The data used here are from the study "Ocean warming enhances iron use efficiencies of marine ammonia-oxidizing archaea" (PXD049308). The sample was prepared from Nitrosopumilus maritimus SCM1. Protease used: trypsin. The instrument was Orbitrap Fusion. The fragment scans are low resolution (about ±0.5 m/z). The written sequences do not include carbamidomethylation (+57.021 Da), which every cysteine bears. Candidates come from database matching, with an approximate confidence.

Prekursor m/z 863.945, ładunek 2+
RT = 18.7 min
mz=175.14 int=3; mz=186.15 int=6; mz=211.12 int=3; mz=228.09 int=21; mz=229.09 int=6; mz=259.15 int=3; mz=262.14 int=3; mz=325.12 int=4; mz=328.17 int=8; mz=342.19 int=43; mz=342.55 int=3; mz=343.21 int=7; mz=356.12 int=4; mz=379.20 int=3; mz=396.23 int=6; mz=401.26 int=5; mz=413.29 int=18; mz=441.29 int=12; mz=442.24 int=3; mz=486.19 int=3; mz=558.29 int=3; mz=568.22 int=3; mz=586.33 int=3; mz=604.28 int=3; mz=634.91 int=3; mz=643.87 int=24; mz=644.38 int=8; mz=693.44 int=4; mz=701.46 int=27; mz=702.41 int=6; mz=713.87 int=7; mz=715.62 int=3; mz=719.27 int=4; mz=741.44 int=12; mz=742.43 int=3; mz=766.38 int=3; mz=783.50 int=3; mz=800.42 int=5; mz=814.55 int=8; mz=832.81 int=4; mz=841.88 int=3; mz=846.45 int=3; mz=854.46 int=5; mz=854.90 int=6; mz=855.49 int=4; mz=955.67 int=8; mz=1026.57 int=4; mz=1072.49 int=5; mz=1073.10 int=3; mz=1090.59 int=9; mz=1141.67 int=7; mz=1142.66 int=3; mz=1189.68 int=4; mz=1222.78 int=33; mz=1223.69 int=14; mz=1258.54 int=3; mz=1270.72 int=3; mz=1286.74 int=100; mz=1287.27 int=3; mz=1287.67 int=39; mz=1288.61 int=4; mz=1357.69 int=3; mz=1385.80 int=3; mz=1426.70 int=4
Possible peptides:
* INNVPVEM(+15.99)IPQETAR, probability 99%
Calculated monoisotopic mass: 1725.8720 Da | Explained intensity: 56% | Bond coverage: 10 of 14 | Source protein: 30S ribosomal protein S9 (Nmar_0425, A9A5C2) | Residues: 31-45 | Precursor neutral mass: 1725.875 Da
Fragment ions: 1286.74 (y11), 342.19 (b3), 701.46 (y6), 643.87 (y11++), 228.09 (b2), 413.29 (a4), 441.29 (b4), 741.44 (y13-H2O++), 1090.59 (y9), 814.55 (y7), 702.41 (y6 iso1), 1072.49 (y9-H2O), 325.12 (b3-NH3), 1026.57 (b9), 693.44 (y12++), 1189.68 (y10), 1385.80 (y12), 766.38 (b7), 604.28 (y5), 211.12 (b2-NH3), 175.14 (y1), 442.24 (b4 iso1)